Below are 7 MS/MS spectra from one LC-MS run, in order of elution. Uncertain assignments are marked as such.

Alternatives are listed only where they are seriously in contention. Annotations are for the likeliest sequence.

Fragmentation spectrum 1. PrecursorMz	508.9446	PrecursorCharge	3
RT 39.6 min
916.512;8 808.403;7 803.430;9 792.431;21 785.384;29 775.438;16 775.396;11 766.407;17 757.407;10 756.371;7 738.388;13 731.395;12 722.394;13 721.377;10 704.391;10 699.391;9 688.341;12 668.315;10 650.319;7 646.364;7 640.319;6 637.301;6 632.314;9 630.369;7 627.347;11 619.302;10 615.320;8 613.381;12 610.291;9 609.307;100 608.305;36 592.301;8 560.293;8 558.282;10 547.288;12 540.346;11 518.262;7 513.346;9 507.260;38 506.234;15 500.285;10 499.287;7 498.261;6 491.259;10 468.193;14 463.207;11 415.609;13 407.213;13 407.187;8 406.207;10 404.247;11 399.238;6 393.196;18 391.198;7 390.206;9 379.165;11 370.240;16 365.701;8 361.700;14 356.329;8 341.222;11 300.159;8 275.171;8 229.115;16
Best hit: no reliable match
Measured neutral mass: 1523.812 Da
A peptide near this m/z would explain some peaks: SKLESSVAITTMGAK (3+, m/z 508.28): y3 275.17, y5 507.26, y6 608.31, b7 731.40, y8 792.43

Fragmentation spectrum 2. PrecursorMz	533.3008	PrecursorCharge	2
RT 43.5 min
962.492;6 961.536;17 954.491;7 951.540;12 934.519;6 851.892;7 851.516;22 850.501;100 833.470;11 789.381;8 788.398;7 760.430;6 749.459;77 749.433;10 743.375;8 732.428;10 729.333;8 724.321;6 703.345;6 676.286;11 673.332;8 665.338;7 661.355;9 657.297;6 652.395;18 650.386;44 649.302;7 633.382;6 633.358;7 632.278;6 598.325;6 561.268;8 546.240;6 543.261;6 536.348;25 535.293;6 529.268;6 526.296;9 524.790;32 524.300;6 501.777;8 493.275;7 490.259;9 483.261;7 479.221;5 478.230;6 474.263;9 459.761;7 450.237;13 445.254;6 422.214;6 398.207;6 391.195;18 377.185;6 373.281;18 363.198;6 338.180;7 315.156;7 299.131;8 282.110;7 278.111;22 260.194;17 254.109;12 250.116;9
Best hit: no confident match
Measured neutral mass: 1064.587 Da

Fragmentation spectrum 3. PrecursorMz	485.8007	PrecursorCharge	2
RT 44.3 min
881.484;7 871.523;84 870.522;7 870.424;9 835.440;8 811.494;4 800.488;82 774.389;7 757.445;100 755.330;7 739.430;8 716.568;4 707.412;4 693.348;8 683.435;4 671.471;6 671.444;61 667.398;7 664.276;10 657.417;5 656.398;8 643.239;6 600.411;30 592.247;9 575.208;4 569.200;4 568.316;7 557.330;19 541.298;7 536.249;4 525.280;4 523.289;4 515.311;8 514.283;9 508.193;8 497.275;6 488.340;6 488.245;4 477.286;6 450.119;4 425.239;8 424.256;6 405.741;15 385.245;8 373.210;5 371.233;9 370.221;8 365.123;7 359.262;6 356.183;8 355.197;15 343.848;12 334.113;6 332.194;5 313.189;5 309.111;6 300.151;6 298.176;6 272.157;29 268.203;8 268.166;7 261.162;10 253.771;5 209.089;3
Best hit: not identified
Measured neutral mass: 969.587 Da

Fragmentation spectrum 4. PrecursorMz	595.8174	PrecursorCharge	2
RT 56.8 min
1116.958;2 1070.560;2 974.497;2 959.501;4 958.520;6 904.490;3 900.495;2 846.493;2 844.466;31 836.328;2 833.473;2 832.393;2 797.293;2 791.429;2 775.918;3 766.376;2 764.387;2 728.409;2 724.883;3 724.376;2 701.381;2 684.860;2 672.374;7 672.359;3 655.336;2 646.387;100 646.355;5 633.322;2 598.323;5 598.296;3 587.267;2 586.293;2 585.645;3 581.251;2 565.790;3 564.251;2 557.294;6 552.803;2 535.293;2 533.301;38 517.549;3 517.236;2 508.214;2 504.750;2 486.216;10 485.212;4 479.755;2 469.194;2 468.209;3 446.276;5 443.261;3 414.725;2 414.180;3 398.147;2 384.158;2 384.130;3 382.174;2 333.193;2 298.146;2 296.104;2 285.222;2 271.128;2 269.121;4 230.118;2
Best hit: unidentified
Measured neutral mass: 1189.620 Da

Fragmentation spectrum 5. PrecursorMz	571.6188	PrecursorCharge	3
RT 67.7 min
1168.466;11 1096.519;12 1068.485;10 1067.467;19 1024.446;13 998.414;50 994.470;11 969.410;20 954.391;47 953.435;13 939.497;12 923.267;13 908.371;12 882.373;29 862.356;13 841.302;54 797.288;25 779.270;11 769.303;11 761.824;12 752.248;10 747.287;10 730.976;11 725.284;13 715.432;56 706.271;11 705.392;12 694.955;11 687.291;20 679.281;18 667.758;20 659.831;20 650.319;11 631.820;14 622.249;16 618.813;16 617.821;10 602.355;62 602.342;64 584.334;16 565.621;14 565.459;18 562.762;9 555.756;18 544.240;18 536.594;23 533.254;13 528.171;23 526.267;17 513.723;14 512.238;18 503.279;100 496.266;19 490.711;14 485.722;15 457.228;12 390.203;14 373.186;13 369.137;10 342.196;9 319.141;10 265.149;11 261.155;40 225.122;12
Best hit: none found
Measured neutral mass: 1711.835 Da

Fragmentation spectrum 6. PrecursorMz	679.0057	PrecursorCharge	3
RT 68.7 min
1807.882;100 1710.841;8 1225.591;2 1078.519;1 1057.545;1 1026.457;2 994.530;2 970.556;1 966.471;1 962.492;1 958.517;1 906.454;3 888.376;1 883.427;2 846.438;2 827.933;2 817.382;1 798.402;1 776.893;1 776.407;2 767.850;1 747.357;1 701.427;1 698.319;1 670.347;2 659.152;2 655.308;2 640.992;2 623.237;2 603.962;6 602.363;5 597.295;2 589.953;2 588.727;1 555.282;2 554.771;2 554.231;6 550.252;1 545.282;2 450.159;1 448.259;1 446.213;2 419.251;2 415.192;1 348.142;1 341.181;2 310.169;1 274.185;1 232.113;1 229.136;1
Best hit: no reliable match
Measured neutral mass: 2033.995 Da

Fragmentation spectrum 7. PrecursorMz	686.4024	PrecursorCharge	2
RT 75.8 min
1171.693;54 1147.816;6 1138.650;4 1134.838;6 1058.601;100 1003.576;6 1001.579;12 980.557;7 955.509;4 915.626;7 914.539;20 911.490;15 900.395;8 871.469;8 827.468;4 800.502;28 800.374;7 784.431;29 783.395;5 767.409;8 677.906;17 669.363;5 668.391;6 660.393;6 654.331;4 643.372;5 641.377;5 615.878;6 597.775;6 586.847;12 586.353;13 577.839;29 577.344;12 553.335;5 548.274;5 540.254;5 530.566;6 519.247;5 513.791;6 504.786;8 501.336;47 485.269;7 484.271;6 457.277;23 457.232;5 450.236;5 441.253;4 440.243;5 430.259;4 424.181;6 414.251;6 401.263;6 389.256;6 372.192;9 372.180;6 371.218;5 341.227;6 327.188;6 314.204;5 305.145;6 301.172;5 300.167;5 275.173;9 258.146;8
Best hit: unidentified
Measured neutral mass: 1370.790 Da

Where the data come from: The biological material was derived from Flavobacterium johnsoniae. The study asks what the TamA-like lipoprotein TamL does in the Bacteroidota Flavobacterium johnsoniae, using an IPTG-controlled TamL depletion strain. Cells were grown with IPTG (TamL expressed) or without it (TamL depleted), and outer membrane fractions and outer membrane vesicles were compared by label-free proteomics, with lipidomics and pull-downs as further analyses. Digestion: trypsin. MS used: timsTOF Pro.